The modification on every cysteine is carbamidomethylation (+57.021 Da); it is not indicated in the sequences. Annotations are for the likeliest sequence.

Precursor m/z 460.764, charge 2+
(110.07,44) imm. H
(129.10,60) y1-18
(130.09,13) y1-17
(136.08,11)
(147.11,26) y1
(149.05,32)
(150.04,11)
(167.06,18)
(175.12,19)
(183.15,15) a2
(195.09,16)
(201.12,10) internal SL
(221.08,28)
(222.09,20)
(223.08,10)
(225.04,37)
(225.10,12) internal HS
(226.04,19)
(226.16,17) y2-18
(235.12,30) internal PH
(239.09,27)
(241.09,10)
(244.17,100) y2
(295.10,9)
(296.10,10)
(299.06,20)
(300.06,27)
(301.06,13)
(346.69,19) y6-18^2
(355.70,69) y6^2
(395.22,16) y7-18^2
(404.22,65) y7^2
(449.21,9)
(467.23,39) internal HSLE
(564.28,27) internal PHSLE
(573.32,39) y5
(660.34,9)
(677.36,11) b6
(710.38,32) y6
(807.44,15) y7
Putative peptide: LPHSLEPK
How sure: 98%
Chemical formula: C42H69N11O12
Explained intensity: 65%
Bonds covered: 5 of 7
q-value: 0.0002
Protein's organism: Vibrio cholerae
Observed mass: 919.513 Da

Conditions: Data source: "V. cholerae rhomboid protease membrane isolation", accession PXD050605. The biological source of the sample is Vibrio cholerae O1 biovar El Tor str. N16961. Sample conditions: strain: N16961; material: membrane fraction; fraction: gel band 10. Proteins were cut into peptides with trypsin. Acquired on Orbitrap Fusion Lumos.